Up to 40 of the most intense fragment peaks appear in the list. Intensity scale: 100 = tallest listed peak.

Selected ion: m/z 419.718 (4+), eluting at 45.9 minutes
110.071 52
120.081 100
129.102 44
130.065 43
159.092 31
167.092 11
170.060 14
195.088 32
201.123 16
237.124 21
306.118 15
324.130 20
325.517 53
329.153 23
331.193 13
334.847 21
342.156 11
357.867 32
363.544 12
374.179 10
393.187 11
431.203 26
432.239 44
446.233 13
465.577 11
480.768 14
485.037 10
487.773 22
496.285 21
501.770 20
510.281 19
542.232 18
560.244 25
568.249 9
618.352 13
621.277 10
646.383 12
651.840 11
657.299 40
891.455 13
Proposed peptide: KWRFKSWPEGHFA 99%
Modified residues: none
Monoisotopic mass: 1674.8419 Da
Bonds covered: 6 of 12
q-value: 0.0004
Species: Homo sapiens
Measured neutral mass: 1674.843 Da
Stretches of unproven order: K1-F4, K5-W7, F12-A13
Ion assignments: 110.071: imm H, 120.081: imm F, 159.092: imm W, 167.092: GH-CO internal, 195.088: GH internal, 237.124: y_2, 306.118: EGH-H2O internal, 324.130: EGH internal, 329.153: y_6 2+, 342.156: GHF internal, 374.179: y_3, 431.203: y_4, 501.770: b_7-NH3 2+, 510.281: b_7 2+, 542.232: y_5-H2O, 560.244: y_5, 568.249: PEGHF internal, 618.352: b_4, 651.840: b_10 2+, 657.299: y_6

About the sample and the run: The study's record names Escherichia coli and Homo sapiens. The workflow contained no protease digestion step. Instrument: Orbitrap Exploris 480; fragmentation: HCD.